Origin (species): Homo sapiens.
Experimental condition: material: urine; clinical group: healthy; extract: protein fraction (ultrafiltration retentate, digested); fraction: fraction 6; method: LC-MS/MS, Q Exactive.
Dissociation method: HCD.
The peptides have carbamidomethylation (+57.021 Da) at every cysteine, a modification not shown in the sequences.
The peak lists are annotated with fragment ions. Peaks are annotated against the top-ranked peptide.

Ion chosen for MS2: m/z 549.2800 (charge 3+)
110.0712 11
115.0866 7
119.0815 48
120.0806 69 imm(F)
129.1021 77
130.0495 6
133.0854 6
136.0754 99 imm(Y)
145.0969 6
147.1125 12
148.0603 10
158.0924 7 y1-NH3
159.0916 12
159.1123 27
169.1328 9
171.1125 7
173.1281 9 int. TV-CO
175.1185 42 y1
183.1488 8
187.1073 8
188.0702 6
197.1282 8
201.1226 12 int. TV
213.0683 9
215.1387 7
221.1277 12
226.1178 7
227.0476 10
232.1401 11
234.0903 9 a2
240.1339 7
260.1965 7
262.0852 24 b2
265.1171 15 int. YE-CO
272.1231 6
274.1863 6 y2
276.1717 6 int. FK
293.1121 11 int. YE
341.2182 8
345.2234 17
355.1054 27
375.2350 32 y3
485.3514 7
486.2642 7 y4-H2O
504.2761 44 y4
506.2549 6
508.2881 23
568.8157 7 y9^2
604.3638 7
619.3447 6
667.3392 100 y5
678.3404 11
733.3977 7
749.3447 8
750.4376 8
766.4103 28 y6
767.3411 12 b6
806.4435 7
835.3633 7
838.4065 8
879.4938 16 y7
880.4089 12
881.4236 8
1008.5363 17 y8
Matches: {"TCTFKELVYETVR": "confident, 99%"}
PTMs: only the fixed ones; Formula: C73H116N18O23S; Cleavages seen: 10 of 12; From protein: Follitropin subunit beta (FSHB, P01225); Location: 68-80; Residues the ladder does not order: T1-C2, T3-F4